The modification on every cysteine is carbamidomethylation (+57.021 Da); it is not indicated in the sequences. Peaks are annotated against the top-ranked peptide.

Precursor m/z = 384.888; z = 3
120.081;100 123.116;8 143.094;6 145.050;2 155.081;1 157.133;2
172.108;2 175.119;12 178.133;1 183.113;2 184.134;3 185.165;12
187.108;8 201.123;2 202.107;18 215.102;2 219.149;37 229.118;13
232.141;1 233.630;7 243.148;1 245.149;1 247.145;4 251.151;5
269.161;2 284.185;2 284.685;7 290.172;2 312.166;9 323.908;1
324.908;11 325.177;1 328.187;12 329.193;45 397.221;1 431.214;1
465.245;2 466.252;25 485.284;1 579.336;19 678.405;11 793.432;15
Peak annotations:
m/z 120.081: imm. F
m/z 155.081: internal PG
m/z 175.119: y1
m/z 187.108: internal DV-CO
m/z 201.123: internal ID-CO
m/z 215.102: internal DV
m/z 219.149: a2
m/z 229.118: internal ID
m/z 232.141: y2
m/z 233.630: y4^2
m/z 247.145: b2
m/z 251.151: internal LH
m/z 290.172: y5^2
m/z 312.166: y3-NH3
m/z 328.187: internal VID
m/z 329.193: y3
m/z 397.221: y7^2
m/z 465.245: internal DVLH
m/z 466.252: y4
m/z 579.336: y5
m/z 678.405: y6
m/z 793.432: y7
First choice: FVIDVLHPGR
Reliability: firm
Matched intensity: 80%
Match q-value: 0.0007
Observed mass: 1151.642 Da
Specificity: one end was not made by the enzyme

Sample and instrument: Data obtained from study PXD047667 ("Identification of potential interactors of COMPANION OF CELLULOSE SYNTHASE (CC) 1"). The biological source of the sample is Arabidopsis thaliana. Experimental condition: material: seedlings; time: 10 days growth; medium: liquid half-strength Murashige and Skoog with 1% sucrose; extract: microsomal fraction, anti-GFP immunoprecipitation. Digestion was done with trypsin. Instrument used: Q Exactive HF. Fragmentation used: HCD.